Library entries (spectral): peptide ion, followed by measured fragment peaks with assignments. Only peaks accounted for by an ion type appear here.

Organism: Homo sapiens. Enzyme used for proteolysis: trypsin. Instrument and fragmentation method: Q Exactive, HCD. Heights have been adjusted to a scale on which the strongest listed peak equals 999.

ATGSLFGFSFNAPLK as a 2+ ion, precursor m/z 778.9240
120.082 : 999 imm. F
129.104 : 610 y1-H2O
130.087 : 141 y1-NH3
145.099 : 112 a2
147.114 : 334 y1
173.095 : 183 b2
212.107 : 229 b3-H2O
299.136 : 131 b4-H2O
317.147 : 114 b4
357.253 : 285 y3
412.223 : 127 b5-H2O
577.298 : 186 b6
689.402 : 126 y6
776.421 : 158 y7
923.499 : 124 y8
980.523 : 567 y9
1127.611 : 567 y10
ID confidence: very strong, 99%